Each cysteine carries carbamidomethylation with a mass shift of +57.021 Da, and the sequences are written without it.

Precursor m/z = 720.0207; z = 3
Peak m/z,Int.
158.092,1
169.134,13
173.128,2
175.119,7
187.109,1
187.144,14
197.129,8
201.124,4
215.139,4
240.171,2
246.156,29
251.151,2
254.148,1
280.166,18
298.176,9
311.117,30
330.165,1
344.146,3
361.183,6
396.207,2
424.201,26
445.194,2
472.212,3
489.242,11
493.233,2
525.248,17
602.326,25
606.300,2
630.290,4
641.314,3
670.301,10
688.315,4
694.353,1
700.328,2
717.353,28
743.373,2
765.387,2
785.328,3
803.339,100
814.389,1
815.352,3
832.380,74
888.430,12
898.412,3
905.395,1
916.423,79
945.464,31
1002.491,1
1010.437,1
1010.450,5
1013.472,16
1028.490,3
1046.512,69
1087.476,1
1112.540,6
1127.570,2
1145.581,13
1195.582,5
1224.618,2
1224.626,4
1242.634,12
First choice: (ac)-MHITYDLPVTIDDIQDAR
Conf.: 99%
Alternatives: n/a
Modifications: acetylation on the N-terminus
Elemental formula: C94H148N24O32S
Theoretical neutral mass: 2157.0412 Da
Error: -0.4 ppm
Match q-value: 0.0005
Order not shown by the fragments: M1-H2
Explained peaks: 158.092 (y1-NH3) | 169.134 (int. PV-CO) | 173.128 (int. VT-CO) | 175.119 (y1) | 187.144 (int. IT-CO) | 197.129 (int. PV) | 201.124 (int. VT) | 215.139 (int. IT) | 246.156 (y2) | 251.151 (int. HI) | 280.166 (int. PVT-H2O) | 298.176 (int. PVT) | 311.117 (b2) | 330.165 (int. TID) | 344.146 (int. IDD) | 361.183 (y3) | 396.207 (a3) | 424.201 (b3) | 445.194 (int. TIDD) | 472.212 (y4-NH3) | 489.242 (y4) | 493.233 (int. ITYD) | 525.248 (b4) | 602.326 (y5) | 641.314 (int. PVTIDD) | 670.301 (b5-H2O) | 688.315 (b5) | 700.328 (y6-NH3) | 717.353 (y6) | 785.328 (b6-H2O) | 803.339 (b6) | 815.352 (y7-NH3) | 832.380 (y7) | 888.430 (a7) | 898.412 (b7-H2O) | 916.423 (b7) | 945.464 (y8) | 1013.472 (b8) | 1046.512 (y9) | 1112.540 (b9) | 1127.570 (y10-H2O) | 1145.581 (y10) | 1195.582 (b10-H2O) | 1224.618 (y11-H2O) | 1242.634 (y11)

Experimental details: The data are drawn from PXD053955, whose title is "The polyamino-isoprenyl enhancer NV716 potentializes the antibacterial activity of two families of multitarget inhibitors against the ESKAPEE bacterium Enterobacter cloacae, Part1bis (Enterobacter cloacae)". The sample was taken from Enterobacter cloacae. The peptides result from digestion with trypsin. Which instrument? Q Exactive Plus. Processing: isotope clusters collapsed and converted to charge 1; other peaks left as measured.